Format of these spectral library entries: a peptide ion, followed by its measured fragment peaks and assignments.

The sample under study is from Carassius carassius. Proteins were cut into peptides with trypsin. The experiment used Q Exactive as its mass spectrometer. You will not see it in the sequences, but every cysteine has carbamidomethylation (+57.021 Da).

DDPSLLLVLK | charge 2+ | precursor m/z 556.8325
159.074 3
162.570 8
162.619 3
165.031 3
167.080 4 int. PS-H2O
174.848 3
185.056 15
185.091 5 int. PS
185.998 3
203.066 5 a2
210.533 3
231.061 6 b2
256.549 3
260.196 5 y2
278.136 6
280.166 3
306.452 4
389.023 6
418.782 9
420.743 5
439.324 5 int. LLLV
546.998 6
585.429 9 y5
623.418 8
650.260 19
698.516 24 y6
701.951 6
727.840 6
785.548 46 y7
882.602 100 y8
978.820 6
987.258 8
Probability correct: 0.99